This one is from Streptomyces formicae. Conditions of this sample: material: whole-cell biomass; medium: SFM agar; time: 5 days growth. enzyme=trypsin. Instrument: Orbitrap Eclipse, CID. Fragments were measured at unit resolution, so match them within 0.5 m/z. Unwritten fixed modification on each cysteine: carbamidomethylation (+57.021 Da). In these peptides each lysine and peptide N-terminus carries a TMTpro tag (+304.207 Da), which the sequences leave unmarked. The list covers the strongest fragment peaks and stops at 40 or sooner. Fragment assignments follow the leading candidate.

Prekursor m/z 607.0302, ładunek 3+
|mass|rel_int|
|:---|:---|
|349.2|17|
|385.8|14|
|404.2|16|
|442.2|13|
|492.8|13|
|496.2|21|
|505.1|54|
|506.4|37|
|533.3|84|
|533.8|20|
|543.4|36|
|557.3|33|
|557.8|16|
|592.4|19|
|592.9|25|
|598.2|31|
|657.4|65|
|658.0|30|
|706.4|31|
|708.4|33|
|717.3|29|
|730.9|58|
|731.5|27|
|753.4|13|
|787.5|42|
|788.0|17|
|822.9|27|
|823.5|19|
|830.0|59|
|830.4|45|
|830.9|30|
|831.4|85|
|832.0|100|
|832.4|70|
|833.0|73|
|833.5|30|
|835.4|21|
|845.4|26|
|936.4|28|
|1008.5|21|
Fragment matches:
y6: 706.4
y7: 835.4
y8: 936.4
b4²⁺: 385.8
b5²⁺: 442.2
b6²⁺: 492.8
b7²⁺: 557.3
b8²⁺: 592.9
b10²⁺: 730.9
b11²⁺: 787.5
b12²⁺: 822.9
b4-NH3: 753.4
b3 or b9²⁺: 657.4
Peptide matches:
#1 RVPIITEAEFLAR: confident
Modifications: only the fixed ones | Chemical formula: C77[13C]7H140N20[15N]2O22 | Theoretical neutral mass: 1818.0688 Da | Matched intensity: 27% | Precursor neutral mass: 1818.069 Da